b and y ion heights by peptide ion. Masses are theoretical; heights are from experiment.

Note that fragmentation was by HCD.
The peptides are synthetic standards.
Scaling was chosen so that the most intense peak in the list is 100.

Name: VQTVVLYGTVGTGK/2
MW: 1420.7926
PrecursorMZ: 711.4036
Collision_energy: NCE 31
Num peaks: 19
147.113 37 y1
204.134 15 y2
228.134 100 b2
305.182 8 y3
310.174 2 y7++
329.182 43 b3
362.203 42 y4
428.250 20 b4
461.272 21 y5
527.319 6 b5
547.316 1 y11++
562.320 7 y6
619.341 40 y7
640.403 1 b6
782.404 55 y8
895.488 43 y9
994.557 80 y10
1093.625 15 y11
1194.673 34 y12

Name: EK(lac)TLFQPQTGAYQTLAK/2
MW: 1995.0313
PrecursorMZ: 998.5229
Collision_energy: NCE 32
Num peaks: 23
147.113 25 y1
218.150 10 y2
330.166 44 b2
331.234 5 y3
426.235 1 y8++
431.214 38 b3
432.282 5 y4
544.298 21 b4
589.314 6 y11++
653.344 1 y12++
691.366 8 b5
723.404 7 y6
794.441 5 y7
819.425 2 b6
851.462 10 y8
916.477 2 b7
952.510 9 y9
1080.568 5 y10
1177.621 100 y11
1305.680 10 y12
1452.748 7 y13
1565.832 4 y14
1666.880 2 y15

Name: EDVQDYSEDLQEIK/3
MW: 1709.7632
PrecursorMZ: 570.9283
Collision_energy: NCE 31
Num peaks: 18
147.113 100 y1
245.077 17 b2
260.197 37 y2
315.695 10 y5++
344.145 15 b3
373.208 10 y6++
389.239 18 y3
517.298 46 y4
587.231 31 b5
630.382 45 y5
733.854 52 y12++
745.409 71 y6
791.368 28 y13++
874.452 18 y7
961.484 56 y8
1081.396 9 b9
1239.574 6 y10
1451.581 2 b12

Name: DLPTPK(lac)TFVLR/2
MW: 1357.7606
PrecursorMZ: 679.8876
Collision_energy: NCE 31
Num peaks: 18
175.119 27 y1
229.118 13 b2
288.203 7 y2
326.171 8 b3
387.271 1 y3
427.219 2 b4
466.782 100 y7++
517.306 5 y8++
534.340 2 y4
565.832 31 y9++
592.832 1 b10++
622.374 1 y10++
635.388 17 y5
835.504 11 y6
932.556 60 y7
1033.604 14 y8
1071.572 1 b9
1130.657 27 y9

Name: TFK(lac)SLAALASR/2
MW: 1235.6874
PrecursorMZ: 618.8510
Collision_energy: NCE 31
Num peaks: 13
175.119 100 y1
249.123 17 b2
262.151 16 y2
333.188 11 y3
446.272 15 y4
449.239 10 b3
494.793 2 y9++
517.309 8 y5
588.346 17 y6
701.430 10 y7
788.462 41 y8
975.551 1 b9
988.579 37 y9

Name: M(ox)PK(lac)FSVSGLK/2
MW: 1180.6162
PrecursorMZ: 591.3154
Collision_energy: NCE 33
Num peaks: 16
147.113 100 y1
245.095 9 b2
260.197 25 y2
317.218 19 y3
369.213 5 y7++
404.250 31 y4
433.210 5 b7++
445.212 17 b3
469.271 10 y8++
503.319 16 y5
517.798 66 y9++
590.351 46 y6
592.280 4 b4
737.419 98 y7
937.535 41 y8
1034.588 44 y9

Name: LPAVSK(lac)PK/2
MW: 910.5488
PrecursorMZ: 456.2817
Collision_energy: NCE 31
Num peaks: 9
147.113 9 y1
211.144 34 b2
244.166 1 y2
381.250 4 b4
444.282 51 y3
468.282 4 b5
531.314 27 y4
668.398 1 b6
701.419 100 y6

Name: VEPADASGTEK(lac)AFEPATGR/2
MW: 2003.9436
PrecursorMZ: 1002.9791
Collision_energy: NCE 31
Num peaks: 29
175.119 14 y1
229.118 17 b2
232.140 10 y2
326.171 4 b3
333.188 8 y3
397.208 5 b4
404.225 2 y4
501.278 100 y5
512.235 2 b5
583.272 8 b6
630.321 25 y6
670.304 4 b7
727.326 3 b8
777.389 20 y7
828.373 1 b9
836.889 1 b16++
848.426 20 y8
888.924 24 y17++
953.445 1 y18++
957.416 4 b10
1048.542 13 y9
1177.585 4 y10
1278.632 6 y11
1335.654 14 y12
1375.638 1 b13
1422.686 13 y13
1493.723 1 y14
1504.680 2 b14
1608.750 1 y15

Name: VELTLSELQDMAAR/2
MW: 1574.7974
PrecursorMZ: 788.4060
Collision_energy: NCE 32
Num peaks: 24
175.119 30 y1
229.118 81 b2
246.156 13 y2
317.193 6 y3
342.202 19 b3
402.705 1 y7++
443.250 14 b4
448.234 20 y4
556.334 5 b5
563.261 15 y5
567.285 1 y10++
643.366 1 b6
674.350 5 y12++
691.319 22 y6
772.409 2 b7
804.403 31 y7
885.493 1 b8
933.446 27 y8
1013.551 6 b9
1020.478 100 y9
1128.578 1 b10
1133.562 37 y10
1234.610 40 y11
1347.694 11 y12

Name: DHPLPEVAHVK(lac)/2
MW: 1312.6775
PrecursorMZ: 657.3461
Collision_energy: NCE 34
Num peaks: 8
110.071 20 imm(H)
253.093 100 b2
350.146 9 b3
426.235 9 y7++
463.230 6 b4
851.462 40 y7
964.546 4 y8
1061.599 53 y9